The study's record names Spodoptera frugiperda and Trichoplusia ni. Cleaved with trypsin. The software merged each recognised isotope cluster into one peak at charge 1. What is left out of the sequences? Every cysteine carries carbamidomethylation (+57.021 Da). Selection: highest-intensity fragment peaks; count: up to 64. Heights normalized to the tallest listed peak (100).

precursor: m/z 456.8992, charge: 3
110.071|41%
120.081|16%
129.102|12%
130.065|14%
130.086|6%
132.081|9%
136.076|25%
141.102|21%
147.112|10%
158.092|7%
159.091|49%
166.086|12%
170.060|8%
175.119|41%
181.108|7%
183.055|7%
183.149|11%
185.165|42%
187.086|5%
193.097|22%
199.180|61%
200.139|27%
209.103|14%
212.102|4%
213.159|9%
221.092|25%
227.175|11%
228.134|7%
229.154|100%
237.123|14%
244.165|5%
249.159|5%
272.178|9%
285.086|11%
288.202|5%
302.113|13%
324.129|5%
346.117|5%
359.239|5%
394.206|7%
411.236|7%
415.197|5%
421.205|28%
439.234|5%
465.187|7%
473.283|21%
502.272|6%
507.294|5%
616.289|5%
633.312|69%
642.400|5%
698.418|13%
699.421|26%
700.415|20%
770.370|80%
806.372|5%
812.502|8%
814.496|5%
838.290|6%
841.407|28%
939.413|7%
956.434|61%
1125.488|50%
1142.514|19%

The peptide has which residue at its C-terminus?
Arginine (R).

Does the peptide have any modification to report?
No, nothing to report.

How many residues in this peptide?
11 amino acid residues.

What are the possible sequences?
  ILWDAHCNALR 99%

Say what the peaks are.
mz,ion
175.119,y(1) +R
288.202,y(2) +L
359.239,y(3) +A
473.283,y(4) +N
633.312,y(5) +C
770.370,y(6) +H
841.407,y(7) +A
421.205,y(7) 2+
956.434,y(8) +D
1142.514,y(9) +W
227.175,b(2) +IL
158.092,y(1)-NH3
616.289,y(5)-NH3
939.413,y(8)-NH3
1125.488,y(9)-NH3
199.180,a(2)
181.108,AH-CO internal
209.103,AH internal
302.113,WD internal
324.129,DAH internal
346.117,CNA internal
415.197,LWD internal
110.071,immonium H
159.091,immonium W

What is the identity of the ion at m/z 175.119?
You are looking at y(1) at m/z 175.119, which corresponds to the last residue (R), charge 1+.